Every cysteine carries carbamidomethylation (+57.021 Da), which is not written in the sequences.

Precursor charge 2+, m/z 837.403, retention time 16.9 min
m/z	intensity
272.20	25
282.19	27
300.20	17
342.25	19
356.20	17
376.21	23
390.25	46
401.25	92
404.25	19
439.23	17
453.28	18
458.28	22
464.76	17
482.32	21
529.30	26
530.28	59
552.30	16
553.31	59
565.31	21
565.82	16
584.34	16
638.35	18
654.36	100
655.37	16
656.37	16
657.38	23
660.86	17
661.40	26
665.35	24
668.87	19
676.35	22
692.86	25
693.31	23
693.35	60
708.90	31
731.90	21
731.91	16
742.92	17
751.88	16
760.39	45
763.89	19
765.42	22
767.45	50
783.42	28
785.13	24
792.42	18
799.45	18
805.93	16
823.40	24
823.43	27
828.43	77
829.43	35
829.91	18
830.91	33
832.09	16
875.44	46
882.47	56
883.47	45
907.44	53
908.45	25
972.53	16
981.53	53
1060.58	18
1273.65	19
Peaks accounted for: y3 +TNR 390.25; y4 +Y 553.31; y5 +T 654.36; y6 +L 767.45; y7 +D 882.47; y8 +V 981.53; y10 +EY 1273.65; b3 +TLG 272.20; b4 +E 401.25; b5 +E 530.28; b6 +Y 693.35; b7 +V 792.42; b8 +D 907.44; a6 665.35; p-H2O++ 828.43; y5 13C 655.37; b8 13C 908.45
Rank 1: TLGEEYVDLTYTNR
Certainty: 0.99
Elemental formula: C73H112N18O27 | Bond coverage: 9 of 13 | Protein match: Peroxisome biogenesis factor 10 (PEX10, Q05568) | Residues: 85-98

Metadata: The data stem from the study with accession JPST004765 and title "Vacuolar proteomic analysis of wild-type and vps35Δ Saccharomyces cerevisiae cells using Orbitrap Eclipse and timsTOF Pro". Species sampled: Saccharomyces cerevisiae. Conditions of this sample: strain: BY4741; material: isolated vacuoles; genotype: vps35 deletion; time: stationary phase. Protein digestion was performed with trypsin. Fragments were measured at unit resolution, so match them within 0.5 m/z.